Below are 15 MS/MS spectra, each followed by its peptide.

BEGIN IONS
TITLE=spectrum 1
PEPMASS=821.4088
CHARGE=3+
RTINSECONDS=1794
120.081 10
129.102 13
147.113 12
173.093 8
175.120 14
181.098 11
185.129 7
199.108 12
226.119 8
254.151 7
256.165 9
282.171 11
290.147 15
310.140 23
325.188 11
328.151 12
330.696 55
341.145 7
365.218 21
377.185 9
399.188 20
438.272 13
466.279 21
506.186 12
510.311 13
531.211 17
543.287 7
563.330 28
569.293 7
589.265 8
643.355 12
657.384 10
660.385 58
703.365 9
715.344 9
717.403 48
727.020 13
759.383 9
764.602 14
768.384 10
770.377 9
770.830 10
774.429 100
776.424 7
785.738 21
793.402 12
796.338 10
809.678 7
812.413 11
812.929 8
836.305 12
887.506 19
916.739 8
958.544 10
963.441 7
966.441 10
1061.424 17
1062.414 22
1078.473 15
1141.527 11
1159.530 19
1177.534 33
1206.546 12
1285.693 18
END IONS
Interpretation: SAGTSTGTQTADVPTEALGGPPPPPR
Conf.: fairly confident, 90%
PTMs: none
Bonds covered: 11 of 25
Fragment annotation: {"int(TA)": 173.09, "y1": 175.12, "int(PT-H2O)": 181.10, "int(AL)": 185.13, "int(PT)": 199.11, "y5²⁺": 282.17, "int(PTE-H2O)": 310.14, "int(LGGP)": 325.19, "int(PTE)": 328.15, "y6²⁺": 330.70, "int(PTEA)": 399.19, "y4": 466.28, "y5": 563.33, "int(PTEALG)": 569.29, "y13²⁺": 643.36, "y6": 660.39, "y7": 717.40, "y8": 774.43, "y9": 887.51, "y10": 958.54, "b11": 963.44, "b12-NH3": 1061.42, "b12": 1078.47, "b13-H2O": 1159.53, "b13": 1177.53, "y13": 1285.69}

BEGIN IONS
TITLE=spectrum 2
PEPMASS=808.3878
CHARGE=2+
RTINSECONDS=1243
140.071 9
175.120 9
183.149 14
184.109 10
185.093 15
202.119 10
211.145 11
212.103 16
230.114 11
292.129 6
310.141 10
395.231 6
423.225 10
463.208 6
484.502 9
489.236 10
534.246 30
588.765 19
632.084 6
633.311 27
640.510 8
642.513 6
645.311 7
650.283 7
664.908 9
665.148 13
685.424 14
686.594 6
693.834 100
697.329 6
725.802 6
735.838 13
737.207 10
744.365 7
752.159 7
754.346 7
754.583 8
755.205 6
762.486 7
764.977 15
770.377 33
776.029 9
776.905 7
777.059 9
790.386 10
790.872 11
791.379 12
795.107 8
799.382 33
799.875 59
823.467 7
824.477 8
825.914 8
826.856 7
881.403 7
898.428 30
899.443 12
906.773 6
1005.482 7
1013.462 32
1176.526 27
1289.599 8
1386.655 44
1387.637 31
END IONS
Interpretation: QTPLYDQHVAC[Carbamidomethyl]GAR
Conf.: confident, 99%
PTMs: carbamidomethylation on C11
Bonds covered: 11 of 13
Fragment annotation: {"y1": 175.12, "int(PL-CO)": 183.15, "a2": 202.12, "int(PL)": 211.15, "b2-H2O": 212.10, "b2": 230.11, "b3-NH3": 310.14, "b4-NH3": 423.23, "y4": 463.21, "int(PLYD)": 489.24, "y5": 534.25, "y10²⁺": 588.77, "y6": 633.31, "y11²⁺": 645.31, "y12²⁺": 693.83, "y13-NH3²⁺": 735.84, "y13²⁺": 744.37, "y7": 770.38, "precursor-H2O²⁺": 799.38, "precursor-NH3²⁺": 799.88, "y8-NH3": 881.40, "y8": 898.43, "y9": 1013.46, "y10": 1176.53, "y11": 1289.60, "y12": 1386.66}

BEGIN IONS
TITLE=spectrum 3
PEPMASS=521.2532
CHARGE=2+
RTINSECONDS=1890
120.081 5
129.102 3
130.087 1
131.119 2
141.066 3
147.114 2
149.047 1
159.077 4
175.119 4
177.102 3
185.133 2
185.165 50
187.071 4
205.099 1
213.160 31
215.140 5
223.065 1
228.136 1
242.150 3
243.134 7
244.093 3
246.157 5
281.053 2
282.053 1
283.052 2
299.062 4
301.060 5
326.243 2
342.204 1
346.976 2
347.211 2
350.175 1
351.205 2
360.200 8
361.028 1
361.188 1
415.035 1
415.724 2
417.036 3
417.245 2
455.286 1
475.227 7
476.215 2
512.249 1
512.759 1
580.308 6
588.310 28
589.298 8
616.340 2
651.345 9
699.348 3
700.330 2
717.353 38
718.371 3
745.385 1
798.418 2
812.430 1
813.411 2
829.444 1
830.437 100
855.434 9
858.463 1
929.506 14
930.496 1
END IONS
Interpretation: GEGFAYLER
Conf.: fairly confident, 90%
PTMs: none
Bonds covered: 6 of 8
Fragment annotation: {"immonium F": 120.08, "a2": 159.08, "y1": 175.12, "b2": 187.07, "b3": 244.09, "y3": 417.25, "precursor-H2O²⁺": 512.25, "y4": 580.31, "y5": 651.35, "y6": 798.42, "y7": 855.43}

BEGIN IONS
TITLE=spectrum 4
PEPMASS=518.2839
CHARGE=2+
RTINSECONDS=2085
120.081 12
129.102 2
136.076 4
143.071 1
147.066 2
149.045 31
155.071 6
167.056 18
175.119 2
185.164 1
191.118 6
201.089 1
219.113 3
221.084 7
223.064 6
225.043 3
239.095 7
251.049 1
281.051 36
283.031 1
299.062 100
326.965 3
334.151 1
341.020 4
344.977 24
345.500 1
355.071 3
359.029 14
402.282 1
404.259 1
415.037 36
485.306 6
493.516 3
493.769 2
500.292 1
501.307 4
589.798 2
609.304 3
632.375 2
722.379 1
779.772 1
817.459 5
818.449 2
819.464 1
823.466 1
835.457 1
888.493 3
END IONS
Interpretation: FAGQFPQLK
Conf.: fairly confident, 90%
PTMs: none
Bonds covered: 4 of 8
Fragment annotation: {"immonium F": 120.08, "y1-H2O": 129.10, "a2": 191.12, "b2": 219.11, "y4": 485.31, "y5": 632.38, "y7": 817.46, "y8": 888.49}

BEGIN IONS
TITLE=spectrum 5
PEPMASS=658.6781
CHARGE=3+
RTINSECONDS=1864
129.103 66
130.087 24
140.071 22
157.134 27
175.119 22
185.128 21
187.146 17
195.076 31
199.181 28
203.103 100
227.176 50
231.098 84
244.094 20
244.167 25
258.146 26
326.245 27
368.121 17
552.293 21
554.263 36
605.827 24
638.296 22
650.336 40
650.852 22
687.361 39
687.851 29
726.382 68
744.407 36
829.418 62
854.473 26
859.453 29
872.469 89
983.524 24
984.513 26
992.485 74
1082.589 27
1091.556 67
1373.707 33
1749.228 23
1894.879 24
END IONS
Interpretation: TESGLLYQVEKPGAGEAPK
Conf.: fairly confident, 90%
PTMs: none
Bonds covered: 8 of 18
Fragment annotation: {"y1-H2O": 129.10, "y1-NH3": 130.09, "a2": 203.10, "b2": 231.10, "y2": 244.17, "int(SGL)": 258.15, "y12²⁺": 605.83, "y13²⁺": 687.36, "y8": 726.38, "y9": 854.47, "y17²⁺": 872.47, "y10": 983.52, "y11": 1082.59, "y13": 1373.71}

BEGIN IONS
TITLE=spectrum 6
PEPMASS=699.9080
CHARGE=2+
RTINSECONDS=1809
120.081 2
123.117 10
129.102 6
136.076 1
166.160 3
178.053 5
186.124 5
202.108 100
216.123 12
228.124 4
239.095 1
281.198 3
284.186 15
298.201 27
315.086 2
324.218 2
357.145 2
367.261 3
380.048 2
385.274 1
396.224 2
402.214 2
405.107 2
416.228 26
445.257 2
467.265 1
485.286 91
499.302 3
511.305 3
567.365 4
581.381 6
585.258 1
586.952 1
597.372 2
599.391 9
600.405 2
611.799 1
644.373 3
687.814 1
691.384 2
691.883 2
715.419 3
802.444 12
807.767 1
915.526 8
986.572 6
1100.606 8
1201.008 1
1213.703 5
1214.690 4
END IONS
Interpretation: GKLNALSAGAEIVR
Conf.: fairly confident, 90%
PTMs: none
Bonds covered: 7 of 13
Fragment annotation: {"b2": 186.12, "b3-H2O": 281.20, "b4-NH3": 396.22, "b5-NH3": 467.27, "b6": 597.37, "y6": 644.37, "y7": 715.42, "y8": 802.44, "y9": 915.53, "y10": 986.57, "y11": 1100.61, "y12": 1213.70}

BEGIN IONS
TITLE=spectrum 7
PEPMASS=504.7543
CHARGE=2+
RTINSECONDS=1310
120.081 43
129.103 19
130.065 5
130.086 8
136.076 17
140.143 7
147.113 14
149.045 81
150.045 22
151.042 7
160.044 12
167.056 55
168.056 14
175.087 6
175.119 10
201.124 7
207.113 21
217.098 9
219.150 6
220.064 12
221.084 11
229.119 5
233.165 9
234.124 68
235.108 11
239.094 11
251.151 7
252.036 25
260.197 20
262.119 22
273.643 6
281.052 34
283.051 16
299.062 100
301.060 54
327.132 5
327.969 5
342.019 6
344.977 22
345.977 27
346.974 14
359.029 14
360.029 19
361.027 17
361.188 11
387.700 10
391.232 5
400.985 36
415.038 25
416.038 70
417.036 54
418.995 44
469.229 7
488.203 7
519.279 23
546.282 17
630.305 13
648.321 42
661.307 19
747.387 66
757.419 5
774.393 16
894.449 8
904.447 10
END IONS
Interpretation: NFVEGSDIK
Conf.: confident, 99%
PTMs: none
Bonds covered: 6 of 8
Fragment annotation: {"immonium F": 120.08, "y1-H2O": 129.10, "y1-NH3": 130.09, "y1": 147.11, "a2": 234.12, "y2": 260.20, "b2": 262.12, "b3": 361.19, "y5": 519.28, "y6-H2O": 630.31, "y6": 648.32, "y7": 747.39, "y8": 894.45}

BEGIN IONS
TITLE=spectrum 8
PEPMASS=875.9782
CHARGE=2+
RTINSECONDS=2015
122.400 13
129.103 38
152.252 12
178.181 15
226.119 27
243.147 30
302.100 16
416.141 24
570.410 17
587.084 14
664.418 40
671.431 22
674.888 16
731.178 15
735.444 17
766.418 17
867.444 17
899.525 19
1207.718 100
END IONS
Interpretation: DGENKPLVYAPGLHLK
Conf.: fairly confident, 90%
PTMs: none
Bonds covered: 5 of 15
Fragment annotation: {"y1-H2O": 129.10, "int(APG)": 226.12, "int(NK)": 243.15, "b3": 302.10, "b4": 416.14, "y6": 664.42, "y7": 735.44, "y11": 1207.72}

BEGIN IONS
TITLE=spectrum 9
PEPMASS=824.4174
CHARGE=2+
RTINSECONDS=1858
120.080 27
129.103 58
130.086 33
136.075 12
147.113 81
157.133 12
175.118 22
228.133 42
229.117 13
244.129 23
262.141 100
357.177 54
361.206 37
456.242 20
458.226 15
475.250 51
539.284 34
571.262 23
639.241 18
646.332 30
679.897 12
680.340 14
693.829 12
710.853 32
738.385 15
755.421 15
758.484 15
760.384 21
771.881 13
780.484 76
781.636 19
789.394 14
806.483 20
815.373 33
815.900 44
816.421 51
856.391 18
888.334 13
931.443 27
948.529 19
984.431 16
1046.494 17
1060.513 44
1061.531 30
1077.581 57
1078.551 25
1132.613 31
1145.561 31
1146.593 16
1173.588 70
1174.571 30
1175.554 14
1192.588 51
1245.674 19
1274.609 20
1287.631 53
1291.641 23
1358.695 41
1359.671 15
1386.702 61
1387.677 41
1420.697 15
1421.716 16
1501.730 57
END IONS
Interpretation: AGVEVDERGFINVDK
Conf.: confident, 99%
PTMs: none
Bonds covered: 11 of 14
Fragment annotation: {"immonium F": 120.08, "y1-H2O": 129.10, "y1-NH3": 130.09, "y1": 147.11, "b3": 228.13, "int(VE)": 229.12, "y2-H2O": 244.13, "y2": 262.14, "b4": 357.18, "y3": 361.21, "b5": 456.24, "y4-NH3": 458.23, "y4": 475.25, "y9²⁺": 539.28, "b6": 571.26, "y11²⁺": 646.33, "y12²⁺": 710.85, "y13²⁺": 760.38, "precursor-NH3²⁺": 815.90, "y8": 948.53, "b10": 1060.51, "y9": 1077.58, "b11": 1173.59, "y10-H2O": 1174.57, "y10-NH3": 1175.55, "y10": 1192.59, "b12": 1287.63, "y11": 1291.64, "a13": 1358.70, "b13": 1386.70, "y12": 1420.70, "b14": 1501.73}

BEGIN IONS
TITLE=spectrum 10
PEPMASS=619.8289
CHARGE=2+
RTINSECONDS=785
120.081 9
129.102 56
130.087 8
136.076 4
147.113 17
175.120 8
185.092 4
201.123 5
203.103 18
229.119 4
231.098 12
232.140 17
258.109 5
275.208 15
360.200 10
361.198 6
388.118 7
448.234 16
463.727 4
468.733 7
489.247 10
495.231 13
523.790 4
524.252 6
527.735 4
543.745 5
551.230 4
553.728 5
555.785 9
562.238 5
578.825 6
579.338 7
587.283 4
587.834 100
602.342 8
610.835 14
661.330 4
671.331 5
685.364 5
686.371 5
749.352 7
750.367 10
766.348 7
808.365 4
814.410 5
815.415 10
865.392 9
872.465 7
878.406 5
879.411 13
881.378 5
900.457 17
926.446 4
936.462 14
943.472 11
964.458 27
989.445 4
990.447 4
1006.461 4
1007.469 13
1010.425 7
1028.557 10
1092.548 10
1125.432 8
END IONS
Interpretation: FLRDEM[Oxidation]GVKK
Conf.: confident, 99%
PTMs: oxidation on M6
Bonds covered: 5 of 9
Fragment annotation: {"immonium F": 120.08, "y1-H2O": 129.10, "y1-NH3": 130.09, "y1": 147.11, "y2": 275.21, "precursor-CH4SO²⁺": 587.83, "b5": 661.33, "b6": 808.37, "b7": 865.39, "b8-CH4SO": 900.46, "a8": 936.46, "b8": 964.46, "b9-CH4SO": 1028.56, "b9": 1092.55}

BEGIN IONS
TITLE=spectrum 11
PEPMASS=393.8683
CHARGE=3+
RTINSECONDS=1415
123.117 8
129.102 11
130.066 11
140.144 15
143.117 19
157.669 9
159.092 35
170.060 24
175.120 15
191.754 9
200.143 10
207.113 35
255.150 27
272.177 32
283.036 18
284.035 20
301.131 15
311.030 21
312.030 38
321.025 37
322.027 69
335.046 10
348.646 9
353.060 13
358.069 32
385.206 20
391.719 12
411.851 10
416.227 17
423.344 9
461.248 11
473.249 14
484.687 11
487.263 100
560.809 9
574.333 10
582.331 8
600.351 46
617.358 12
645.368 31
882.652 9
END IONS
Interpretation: SFYHALQGTR
Conf.: fairly confident, 90%
PTMs: none
Bonds covered: 6 of 9
Fragment annotation: {"y1": 175.12, "a2": 207.11, "y7²⁺": 391.72, "y4": 461.25, "y8²⁺": 473.25, "y5": 574.33, "y6": 645.37}

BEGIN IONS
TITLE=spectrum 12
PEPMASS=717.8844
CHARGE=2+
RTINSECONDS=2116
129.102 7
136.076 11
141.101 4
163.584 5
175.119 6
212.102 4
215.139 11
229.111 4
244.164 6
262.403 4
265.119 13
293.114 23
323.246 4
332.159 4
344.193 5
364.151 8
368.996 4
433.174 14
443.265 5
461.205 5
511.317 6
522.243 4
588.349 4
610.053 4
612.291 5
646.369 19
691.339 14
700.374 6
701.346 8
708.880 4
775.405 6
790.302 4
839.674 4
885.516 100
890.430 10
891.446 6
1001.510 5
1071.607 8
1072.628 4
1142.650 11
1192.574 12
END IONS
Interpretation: YEASVPTVVGAVSR
Conf.: fairly confident, 90%
PTMs: none
Bonds covered: 5 of 13
Fragment annotation: {"immonium Y": 136.08, "y1": 175.12, "a2": 265.12, "b2": 293.11, "y3-NH3": 344.19, "b3": 364.15, "b4-H2O": 433.17, "y9²⁺": 443.27, "y6": 588.35, "precursor-H2O²⁺": 708.88, "y9": 885.52, "y11": 1071.61, "y12": 1142.65}

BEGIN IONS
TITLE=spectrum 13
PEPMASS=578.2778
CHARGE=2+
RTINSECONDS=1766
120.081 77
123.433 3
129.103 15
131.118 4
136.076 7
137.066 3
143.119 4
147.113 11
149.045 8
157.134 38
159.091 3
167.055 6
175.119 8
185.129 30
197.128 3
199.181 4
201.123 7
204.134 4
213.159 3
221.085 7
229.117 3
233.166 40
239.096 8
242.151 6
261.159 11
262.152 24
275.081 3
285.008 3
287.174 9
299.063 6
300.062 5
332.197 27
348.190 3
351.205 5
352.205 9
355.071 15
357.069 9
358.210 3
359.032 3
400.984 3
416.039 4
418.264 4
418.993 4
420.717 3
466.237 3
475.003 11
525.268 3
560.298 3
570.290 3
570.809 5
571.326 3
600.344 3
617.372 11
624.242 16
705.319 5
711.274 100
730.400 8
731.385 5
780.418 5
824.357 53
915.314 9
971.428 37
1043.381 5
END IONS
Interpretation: ALFISC[Carbamidomethyl]SDSR
Conf.: confident, 99%
PTMs: carbamidomethylation on C6
Bonds covered: 6 of 9
Fragment annotation: {"immonium F": 120.08, "a2": 157.13, "y1": 175.12, "b2": 185.13, "int(IS)": 201.12, "int(LF-CO)": 233.17, "int(LF)": 261.16, "y2": 262.15, "b3": 332.20, "int(FIS)": 348.19, "y5": 624.24, "y6": 711.27, "y7": 824.36, "y8": 971.43}

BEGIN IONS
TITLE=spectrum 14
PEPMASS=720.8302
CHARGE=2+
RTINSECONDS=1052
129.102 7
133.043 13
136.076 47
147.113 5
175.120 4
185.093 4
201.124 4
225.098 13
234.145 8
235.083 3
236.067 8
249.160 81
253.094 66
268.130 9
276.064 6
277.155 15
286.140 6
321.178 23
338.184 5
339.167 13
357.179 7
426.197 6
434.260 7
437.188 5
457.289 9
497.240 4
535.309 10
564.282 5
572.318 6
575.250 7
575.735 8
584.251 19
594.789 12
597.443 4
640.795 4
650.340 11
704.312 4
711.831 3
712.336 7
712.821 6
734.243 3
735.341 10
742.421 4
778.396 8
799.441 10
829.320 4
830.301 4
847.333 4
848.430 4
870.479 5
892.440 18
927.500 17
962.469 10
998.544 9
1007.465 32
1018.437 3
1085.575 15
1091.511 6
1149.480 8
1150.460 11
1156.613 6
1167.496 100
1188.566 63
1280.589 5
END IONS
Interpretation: DHPENLGNPEYR
Conf.: confident, 99%
PTMs: none
Bonds covered: 8 of 11
Fragment annotation: {"immonium Y": 136.08, "y1": 175.12, "a2": 225.10, "b2-H2O": 235.08, "b2": 253.09, "y2": 338.18, "int(ENL-H2O)": 339.17, "int(ENL)": 357.18, "y4": 564.28, "y10²⁺": 594.79, "precursor-H2O²⁺": 711.83, "y6": 735.34, "y7": 848.43, "y8": 962.47, "y9": 1091.51, "y10": 1188.57}

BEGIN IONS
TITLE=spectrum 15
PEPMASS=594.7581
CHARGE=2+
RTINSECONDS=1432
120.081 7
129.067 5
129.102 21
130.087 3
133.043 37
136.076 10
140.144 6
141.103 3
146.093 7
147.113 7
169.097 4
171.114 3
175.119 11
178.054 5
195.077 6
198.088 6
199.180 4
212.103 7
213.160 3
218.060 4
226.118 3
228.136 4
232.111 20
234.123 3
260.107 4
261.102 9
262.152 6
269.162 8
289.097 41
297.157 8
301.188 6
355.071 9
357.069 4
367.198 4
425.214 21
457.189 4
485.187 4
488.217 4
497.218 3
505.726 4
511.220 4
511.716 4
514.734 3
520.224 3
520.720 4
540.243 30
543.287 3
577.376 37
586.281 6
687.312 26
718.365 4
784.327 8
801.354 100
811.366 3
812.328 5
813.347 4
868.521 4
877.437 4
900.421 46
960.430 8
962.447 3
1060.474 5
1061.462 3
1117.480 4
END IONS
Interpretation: AGC[Carbamidomethyl]VNFDYSR
Conf.: confident, 99%
PTMs: carbamidomethylation on C3
Bonds covered: 9 of 9
Fragment annotation: {"immonium F": 120.08, "b2": 129.07, "immonium C(cam)": 133.04, "immonium Y": 136.08, "y1": 175.12, "int(GC[Carbamidomethyl])": 218.06, "int(C[Carbamidomethyl]V-CO)": 232.11, "int(C[Carbamidomethyl]V)": 260.11, "a3": 261.10, "y2": 262.15, "b3": 289.10, "y3": 425.21, "b5-NH3": 485.19, "y4": 540.24, "y5": 687.31, "y6-NH3": 784.33, "y6": 801.35, "y7": 900.42, "y9": 1117.48}

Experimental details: Protein cleavage by trypsin. Measured on LTQ Orbitrap Elite (HCD).